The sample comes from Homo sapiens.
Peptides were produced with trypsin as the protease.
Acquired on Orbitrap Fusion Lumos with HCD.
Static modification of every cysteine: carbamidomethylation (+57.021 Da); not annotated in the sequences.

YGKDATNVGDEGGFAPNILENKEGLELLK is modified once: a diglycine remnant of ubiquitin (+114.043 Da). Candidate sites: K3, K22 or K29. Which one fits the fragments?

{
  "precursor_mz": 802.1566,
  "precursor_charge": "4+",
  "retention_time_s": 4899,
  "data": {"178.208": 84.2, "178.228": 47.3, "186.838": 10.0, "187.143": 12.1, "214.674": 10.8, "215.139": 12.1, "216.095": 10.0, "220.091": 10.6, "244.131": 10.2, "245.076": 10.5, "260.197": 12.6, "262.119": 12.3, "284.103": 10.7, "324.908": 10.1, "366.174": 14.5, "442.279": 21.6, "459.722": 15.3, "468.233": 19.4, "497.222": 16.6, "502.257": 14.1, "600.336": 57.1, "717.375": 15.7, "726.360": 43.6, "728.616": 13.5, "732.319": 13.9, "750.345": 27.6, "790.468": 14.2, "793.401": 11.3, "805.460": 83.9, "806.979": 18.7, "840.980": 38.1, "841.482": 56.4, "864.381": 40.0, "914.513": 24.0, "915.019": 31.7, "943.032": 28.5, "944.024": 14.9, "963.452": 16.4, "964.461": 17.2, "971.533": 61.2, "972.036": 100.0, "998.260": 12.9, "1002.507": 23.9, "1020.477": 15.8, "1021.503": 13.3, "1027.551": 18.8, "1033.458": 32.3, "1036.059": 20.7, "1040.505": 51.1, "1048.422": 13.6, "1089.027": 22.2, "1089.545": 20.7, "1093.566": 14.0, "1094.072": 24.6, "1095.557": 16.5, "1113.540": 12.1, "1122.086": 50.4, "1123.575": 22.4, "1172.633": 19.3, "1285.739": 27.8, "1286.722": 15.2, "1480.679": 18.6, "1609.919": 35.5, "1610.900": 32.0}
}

Site assignment: K3 (YGK(+114.04)DATNVGDEGGFAPNILENKEGLELLK). Supporting ion data: y14++ at 805.460, b7 at 864.381 and y21++ at 1122.086. Fit: K3, not K22. Agreement with y14++ at 805.460, b7 at 864.381 and y21++ at 1122.086 is found for K3 but not for K29.

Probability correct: 0.99
Fragment annotation:
mz,ion
260.197,y2
187.143,y3++
1172.633,y10
1285.739,y11
1609.919,y14
805.460,y14++
840.980,y15++
914.513,y16++
943.032,y17++
971.533,y18++
1036.059,y19++
1093.566,y20++
1122.086,y21++
750.345,b6
864.381,b7
963.452,b8
1020.477,b9
1027.551,y19-NH3++
732.319,b6-H2O
262.119,int GGF
841.482,y15++ 13C
915.019,y16++ 13C
964.461,b8 13C
972.036,y18++ 13C
1094.072,y20++ 13C